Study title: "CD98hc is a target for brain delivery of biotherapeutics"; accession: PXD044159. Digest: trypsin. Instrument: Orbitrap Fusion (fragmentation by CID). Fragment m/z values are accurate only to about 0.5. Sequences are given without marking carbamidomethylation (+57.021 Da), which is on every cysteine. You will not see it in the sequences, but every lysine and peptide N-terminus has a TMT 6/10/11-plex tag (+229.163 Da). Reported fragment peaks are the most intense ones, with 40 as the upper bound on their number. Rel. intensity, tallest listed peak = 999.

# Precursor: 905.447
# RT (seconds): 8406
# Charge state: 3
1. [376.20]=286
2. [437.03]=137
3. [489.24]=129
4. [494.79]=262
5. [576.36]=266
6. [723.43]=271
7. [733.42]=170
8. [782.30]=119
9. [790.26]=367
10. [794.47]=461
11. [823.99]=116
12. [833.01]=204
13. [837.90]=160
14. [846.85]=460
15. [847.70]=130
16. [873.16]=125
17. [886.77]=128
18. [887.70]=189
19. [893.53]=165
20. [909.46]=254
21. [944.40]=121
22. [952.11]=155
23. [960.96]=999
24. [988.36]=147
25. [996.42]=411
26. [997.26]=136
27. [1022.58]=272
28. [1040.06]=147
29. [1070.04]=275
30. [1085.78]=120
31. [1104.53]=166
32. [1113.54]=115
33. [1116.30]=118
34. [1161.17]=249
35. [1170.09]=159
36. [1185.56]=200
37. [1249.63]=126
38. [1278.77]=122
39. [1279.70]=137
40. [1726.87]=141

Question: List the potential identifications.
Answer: DAERGDDTSCENLLDAFSIK
Estimated probability: 0.99

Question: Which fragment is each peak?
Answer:
| m/z | ion |
|---|---|
| 376.20 | y1+ |
| 489.24 | y2+ |
| 576.36 | y3+ |
| 723.43 | y4+ |
| 794.47 | y5+ |
| 909.46 | y6+ |
| 1022.58 | y7+ |
| 1249.63 | y9+ |
| 1726.87 | y13+ |
| 1085.78 | y17++ |
| 1185.56 | y19++ |
| 988.36 | b7+ |
| 494.79 | b7++ |
| 733.42 | b11++ |
| 790.26 | b12++ |
| 846.85 | b13++ |
| 960.96 | b15++ |
| 996.42 | b16++ |
| 1070.04 | b17++ |
| 1113.54 | b18++ |
| 1170.09 | b19++ |
| 837.90 | b13-H2O++ |
| 952.11 | b15-H2O++ |
| 1104.53 | b18-H2O++ |
| 1161.17 | b19-H2O++ |

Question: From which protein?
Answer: Nesprin-2 (SYNE2, Q8WXH0), residues 1390 to 1409.